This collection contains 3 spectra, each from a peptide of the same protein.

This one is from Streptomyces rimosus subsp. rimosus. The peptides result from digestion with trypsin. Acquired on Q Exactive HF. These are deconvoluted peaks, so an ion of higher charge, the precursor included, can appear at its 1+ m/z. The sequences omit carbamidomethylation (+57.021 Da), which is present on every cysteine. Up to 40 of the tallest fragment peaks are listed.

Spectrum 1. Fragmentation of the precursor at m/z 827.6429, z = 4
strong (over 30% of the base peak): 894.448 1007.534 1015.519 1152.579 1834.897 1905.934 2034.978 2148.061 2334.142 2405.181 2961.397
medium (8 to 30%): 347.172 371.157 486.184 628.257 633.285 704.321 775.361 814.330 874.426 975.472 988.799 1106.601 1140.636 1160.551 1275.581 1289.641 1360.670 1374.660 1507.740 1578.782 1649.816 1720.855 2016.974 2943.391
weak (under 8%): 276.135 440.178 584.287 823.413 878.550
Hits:
- AFQPGTDDAAWLEANAAAFAHHPEQGSLTQR, near certain, 99%
Assignments: 1015.519: y9 | 1152.579: y10 | 1289.641: y11 | 1360.670: y12 | 1507.740: y13 | 1578.782: y14 | 1649.816: y15 | 1720.855: y16 | 1834.897: y17 | 1905.934: y18 | 2034.978: y19 | 2148.061: y20 | 2334.142: y21 | 2405.181: y22 | 2961.397: y28 | 347.172: b3 | 2016.974: y19-H2O | 2943.391: y28-H2O | 584.287: b6-H2O | 276.135: int. FQ | 371.157: int. PGTD | 486.184: int. PGTDD

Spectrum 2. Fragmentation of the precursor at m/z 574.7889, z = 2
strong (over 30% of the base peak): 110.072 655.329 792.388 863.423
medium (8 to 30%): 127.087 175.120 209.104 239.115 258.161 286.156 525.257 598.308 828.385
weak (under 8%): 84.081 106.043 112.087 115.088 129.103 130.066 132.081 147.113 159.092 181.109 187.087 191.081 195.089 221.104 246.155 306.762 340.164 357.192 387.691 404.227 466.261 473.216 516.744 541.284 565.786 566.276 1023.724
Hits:
- VWAHGGHSAAR, near certain, 99%
Assignments: 175.120: y1 | 246.155: y2 | 404.227: y4 | 541.284: y5 | 598.308: y6 | 655.329: y7 | 792.388: y8 | 863.423: y9 | 525.257: y10++ | 286.156: b2 | 357.192: b3 | 387.691: y8-H2O++ | 516.744: y10-NH3++ | 258.161: a2 | 565.786: parent-H2O++ | 566.276: parent-NH3++ | 181.109: int. AH-CO | 195.089: int. HG | 209.104: int. AH | 110.072: H immonium | 112.087: R-NH3 immonium | 159.092: W immonium

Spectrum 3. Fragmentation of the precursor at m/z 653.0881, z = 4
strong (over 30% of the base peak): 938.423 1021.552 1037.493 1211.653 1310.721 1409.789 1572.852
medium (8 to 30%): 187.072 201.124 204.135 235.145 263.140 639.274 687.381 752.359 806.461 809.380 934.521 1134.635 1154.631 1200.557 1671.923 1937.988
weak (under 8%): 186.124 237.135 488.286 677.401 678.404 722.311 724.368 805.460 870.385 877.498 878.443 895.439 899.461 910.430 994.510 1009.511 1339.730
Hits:
- VHSEEGLGEVYVVGVRPDAQGGGLGK, near certain, 99%
Assignments: 204.135: y2 | 488.286: y6 | 687.381: y8 | 899.461: y10 | 1154.631: y12 | 1211.653: y13 | 1310.721: y14 | 1409.789: y15 | 1572.852: y16 | 1671.923: y17 | 237.135: b2 | 639.274: b6 | 752.359: b7 | 809.380: b8 | 938.423: b9 | 1037.493: b10 | 1200.557: b11 | 186.124: y2-H2O | 724.368: a7 | 910.430: a9 | 187.072: int. EG | 235.145: int. VY-CO | 263.140: int. VY

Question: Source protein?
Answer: Mycothiol acetyltransferase (mshD2, A0ABY3Z5N6).

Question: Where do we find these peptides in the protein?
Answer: VWAHGGHSAAR (127-137), AFQPGTDDAAWLEANAAAFAHHPEQGSLTQR (176-206), VHSEEGLGEVYVVGVRPDAQGGGLGK (239-264).

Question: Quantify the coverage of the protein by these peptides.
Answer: Coverage 22% (68/315 residues).